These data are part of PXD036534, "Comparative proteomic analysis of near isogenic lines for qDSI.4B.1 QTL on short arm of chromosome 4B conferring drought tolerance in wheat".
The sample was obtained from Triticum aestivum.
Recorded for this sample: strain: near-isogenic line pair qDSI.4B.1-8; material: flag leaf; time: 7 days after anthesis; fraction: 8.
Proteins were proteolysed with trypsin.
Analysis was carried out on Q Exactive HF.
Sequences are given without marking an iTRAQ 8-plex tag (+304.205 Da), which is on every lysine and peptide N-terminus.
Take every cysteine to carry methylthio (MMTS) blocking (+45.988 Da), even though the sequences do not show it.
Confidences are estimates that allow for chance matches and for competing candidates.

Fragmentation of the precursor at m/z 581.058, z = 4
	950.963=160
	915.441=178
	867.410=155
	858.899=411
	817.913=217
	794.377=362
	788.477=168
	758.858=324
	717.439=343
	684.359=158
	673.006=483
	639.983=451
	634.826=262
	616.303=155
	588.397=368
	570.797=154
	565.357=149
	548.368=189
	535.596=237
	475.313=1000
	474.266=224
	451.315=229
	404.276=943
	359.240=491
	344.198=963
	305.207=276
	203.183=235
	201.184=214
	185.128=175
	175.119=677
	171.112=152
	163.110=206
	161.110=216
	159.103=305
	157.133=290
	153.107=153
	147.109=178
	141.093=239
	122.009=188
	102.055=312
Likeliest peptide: VALEACVQARNEGRDLAR, very strong
Calculated monoisotopic mass: 2320.2047 Da
Share of listed intensity explained: 73%
Bond coverage: 9 of 17
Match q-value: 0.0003
Measured neutral mass: 2320.203 Da
Order not shown by the fragments: C6-E12, G13-R14, L16-A17
What each peak is:
b2	475.313
y6^2+	344.198
b1	404.276
y1	175.119
y3	359.240
y17^3+	639.983
y15-NH3^2+	858.899
b3	588.397
y14-NH3^2+	794.377
b4	717.439
y13-NH3^2+	758.858
Imm-E	102.055
int. AL-CO	157.133
y11-NH3^2+	634.826
y14^3+	535.596
y4	474.266
b12^2+	817.913
y16-NH3^2+	915.441
int. AL	185.128
b5	788.477
y17-NH3^2+	950.963
y12-NH3^2+	684.359
y15^2+	867.410
y16^3+	616.303
y10-NH3^2+	570.797